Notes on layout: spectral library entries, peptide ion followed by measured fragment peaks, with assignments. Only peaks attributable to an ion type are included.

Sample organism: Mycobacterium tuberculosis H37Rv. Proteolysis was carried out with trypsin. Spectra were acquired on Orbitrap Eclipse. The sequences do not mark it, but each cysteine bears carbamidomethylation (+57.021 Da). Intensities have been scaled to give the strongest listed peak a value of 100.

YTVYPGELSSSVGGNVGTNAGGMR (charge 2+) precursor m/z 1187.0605
	mz = 136.076; i = 31; ion = imm Y
	mz = 155.082; i = 13; ion = int. PG
	mz = 158.091; i = 6; ion = y1-NH3
	mz = 175.119; i = 13; ion = y1
	mz = 237.124; i = 16; ion = a2
	mz = 247.108; i = 100; ion = b2-H2O
	mz = 265.119; i = 25; ion = b2
	mz = 284.124; i = 62; ion = int. PGE
	mz = 346.177; i = 62; ion = b3-H2O
	mz = 397.210; i = 19; ion = int. PGEL
	mz = 420.202; i = 18; ion = y4
	mz = 491.239; i = 13; ion = y5
	mz = 588.259; i = 7; ion = y6-NH3
	mz = 605.284; i = 12; ion = y6
	mz = 706.331; i = 8; ion = y7
	mz = 763.355; i = 38; ion = y8
	mz = 862.421; i = 7; ion = y9
	mz = 976.460; i = 8; ion = y10
	mz = 1033.486; i = 16; ion = y11
	mz = 1073.470; i = 8; ion = y12-NH3
	mz = 1090.505; i = 63; ion = y12
	mz = 1189.572; i = 19; ion = y13
	mz = 1276.606; i = 21; ion = y14
	mz = 1363.640; i = 31; ion = y15
	mz = 1450.663; i = 26; ion = y16
	mz = 1846.869; i = 8; ion = y20
Chance of being right: 0.99

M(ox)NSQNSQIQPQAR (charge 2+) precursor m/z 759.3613
	mz = 175.119; i = 7; ion = y1
	mz = 245.062; i = 7; ion = b2-NH3
	mz = 246.157; i = 6; ion = y2
	mz = 262.087; i = 22; ion = b2
	mz = 331.108; i = 8; ion = b3-H2O
	mz = 349.120; i = 16; ion = b3
	mz = 454.244; i = 9; ion = y4-NH3
	mz = 471.269; i = 100; ion = y4
	mz = 599.328; i = 36; ion = y5
	mz = 712.413; i = 23; ion = y6
	mz = 840.471; i = 12; ion = y7
	mz = 927.506; i = 33; ion = y8
	mz = 1041.540; i = 24; ion = y9
	mz = 1169.606; i = 18; ion = y10
	mz = 1256.647; i = 19; ion = y11
Chance of being right: 0.99

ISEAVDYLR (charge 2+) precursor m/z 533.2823
	mz = 136.075; i = 14; ion = imm Y
	mz = 173.128; i = 100; ion = a2
	mz = 175.119; i = 36; ion = y1
	mz = 183.113; i = 43; ion = b2-H2O
	mz = 201.123; i = 69; ion = b2
	mz = 736.403; i = 26; ion = y6
	mz = 865.442; i = 20; ion = y7
	mz = 952.476; i = 28; ion = y8
Chance of being right: 0.99

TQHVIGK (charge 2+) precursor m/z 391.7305
	mz = 110.071; i = 100; ion = imm H
	mz = 129.102; i = 28; ion = y1-H2O
	mz = 130.086; i = 11; ion = y1-NH3
	mz = 147.113; i = 11; ion = y1
	mz = 204.135; i = 22; ion = y2
	mz = 230.113; i = 8; ion = b2
	mz = 277.177; i = 6; ion = y5(2+)
	mz = 317.219; i = 18; ion = y3
	mz = 349.164; i = 9; ion = b3-H2O
	mz = 367.173; i = 19; ion = b3
	mz = 416.286; i = 9; ion = y4
	mz = 553.348; i = 11; ion = y5
Chance of being right: 0.99